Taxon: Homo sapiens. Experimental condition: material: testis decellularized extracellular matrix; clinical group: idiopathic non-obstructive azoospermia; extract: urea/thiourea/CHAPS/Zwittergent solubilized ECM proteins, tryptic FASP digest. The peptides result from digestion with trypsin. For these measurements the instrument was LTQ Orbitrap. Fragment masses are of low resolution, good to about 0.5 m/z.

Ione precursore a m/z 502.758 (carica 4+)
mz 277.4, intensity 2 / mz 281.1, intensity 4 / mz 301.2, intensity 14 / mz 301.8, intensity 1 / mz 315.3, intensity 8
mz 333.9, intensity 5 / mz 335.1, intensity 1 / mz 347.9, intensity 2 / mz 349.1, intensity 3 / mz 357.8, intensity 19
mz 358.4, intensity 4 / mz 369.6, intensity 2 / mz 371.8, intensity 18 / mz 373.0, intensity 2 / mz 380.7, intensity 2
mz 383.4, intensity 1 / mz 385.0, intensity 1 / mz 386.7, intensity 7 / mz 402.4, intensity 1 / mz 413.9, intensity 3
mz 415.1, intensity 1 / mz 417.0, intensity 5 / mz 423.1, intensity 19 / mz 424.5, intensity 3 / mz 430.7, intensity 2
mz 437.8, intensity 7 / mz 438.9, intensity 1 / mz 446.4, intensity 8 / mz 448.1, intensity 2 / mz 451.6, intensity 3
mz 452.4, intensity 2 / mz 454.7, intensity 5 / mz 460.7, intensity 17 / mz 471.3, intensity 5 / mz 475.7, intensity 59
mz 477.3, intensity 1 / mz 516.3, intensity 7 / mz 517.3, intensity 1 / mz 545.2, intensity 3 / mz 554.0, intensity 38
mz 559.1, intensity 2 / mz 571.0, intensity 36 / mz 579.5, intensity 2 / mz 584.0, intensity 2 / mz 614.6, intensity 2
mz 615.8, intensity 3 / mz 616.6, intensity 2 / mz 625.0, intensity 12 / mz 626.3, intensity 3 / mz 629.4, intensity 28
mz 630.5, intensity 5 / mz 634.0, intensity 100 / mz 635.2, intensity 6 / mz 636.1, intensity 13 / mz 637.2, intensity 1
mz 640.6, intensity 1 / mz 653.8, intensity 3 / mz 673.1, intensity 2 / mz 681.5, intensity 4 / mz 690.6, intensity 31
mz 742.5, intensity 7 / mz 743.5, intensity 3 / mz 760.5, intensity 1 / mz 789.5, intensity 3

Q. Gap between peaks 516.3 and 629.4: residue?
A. Taking the difference yields 113.1, in agreement with leucine or isoleucine (L/I), residue mass 113.1.

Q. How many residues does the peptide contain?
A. Residue count: 16.

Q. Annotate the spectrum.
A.
371.8  b6²⁺
423.1  y10³⁺
446.4  y7²⁺
460.7  y11³⁺
516.3  b4
517.3  b4+i
554.0  y9²⁺
625.0  b10²⁺ or y10-H2O²⁺
629.4  b5
630.5  b5+i
634.0  y10²⁺
690.6  y11²⁺

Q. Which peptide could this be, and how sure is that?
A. LRDMLLC[Carbamidomethyl]TNMENLKEK
Match confidence: 99%